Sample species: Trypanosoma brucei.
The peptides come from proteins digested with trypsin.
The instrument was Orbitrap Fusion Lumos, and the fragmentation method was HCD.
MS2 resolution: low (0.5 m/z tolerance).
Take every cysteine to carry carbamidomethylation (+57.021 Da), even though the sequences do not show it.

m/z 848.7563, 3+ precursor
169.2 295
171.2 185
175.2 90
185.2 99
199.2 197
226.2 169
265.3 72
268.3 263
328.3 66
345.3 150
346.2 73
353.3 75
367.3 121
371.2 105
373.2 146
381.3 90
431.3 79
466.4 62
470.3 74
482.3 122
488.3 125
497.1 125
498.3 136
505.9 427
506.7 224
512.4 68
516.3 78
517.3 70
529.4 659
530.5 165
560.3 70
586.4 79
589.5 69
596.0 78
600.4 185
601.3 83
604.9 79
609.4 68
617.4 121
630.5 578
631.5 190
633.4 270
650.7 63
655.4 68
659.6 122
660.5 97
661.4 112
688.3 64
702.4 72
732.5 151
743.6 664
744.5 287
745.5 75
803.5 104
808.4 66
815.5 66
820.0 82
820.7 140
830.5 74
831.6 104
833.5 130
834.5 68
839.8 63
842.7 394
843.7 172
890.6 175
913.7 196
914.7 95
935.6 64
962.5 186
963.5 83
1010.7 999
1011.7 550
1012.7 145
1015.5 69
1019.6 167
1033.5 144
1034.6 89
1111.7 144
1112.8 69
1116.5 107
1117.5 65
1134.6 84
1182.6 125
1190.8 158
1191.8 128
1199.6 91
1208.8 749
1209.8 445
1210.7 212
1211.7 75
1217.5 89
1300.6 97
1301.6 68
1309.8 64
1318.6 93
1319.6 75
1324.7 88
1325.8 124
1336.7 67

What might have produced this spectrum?
* GPAFDESEEATTTPTPAVLTPLSGR, firm, 98%

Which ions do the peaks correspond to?
175.2 y1, 529.4 y5, 265.3 y5^2+, 630.5 y6, 743.6 y7, 842.7 y8, 913.7 y9, 1010.7 y10, 505.9 y10^2+, 1111.7 y11, 1208.8 y12, 604.9 y12^2+, 1309.8 y13, 655.4 y13^2+, 226.2 b3, 373.2 b4, 488.3 b5, 617.4 b6, 833.5 b8, 962.5 b9, 1033.5 b10, 1134.6 b11, 1336.7 b13, 512.4 y5-NH3, 1190.8 y12-H2O, 596.0 y12-H2O^2+, 470.3 b5-H2O, 815.5 b8-H2O, 1015.5 b10-H2O, 1116.5 b11-H2O, 609.4 b12-H2O^2+, 1318.6 b13-H2O, 345.3 a4, 530.5 y5 13C, 631.5 y6 13C, 744.5 y7 13C, 834.5 b8 13C, 843.7 y8 13C, 914.7 y9 13C, 963.5 b9 13C, 1011.7 y10 13C, 1034.6 b10 13C, 1112.8 y11 13C, 1117.5 b11-H2O 13C, 1191.8 y12-H2O 13C, 1209.8 y12 13C, 1319.6 b13-H2O 13C

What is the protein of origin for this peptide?
Uncharacterized protein (Tb10.26.0630, Q389K6), residues 1320 to 1344.

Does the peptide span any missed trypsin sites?
Count: 0.

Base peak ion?
Assignment for m/z 1010.7: y10, i.e. the last 10 residues (PAVLTPLSGR), charge 1+.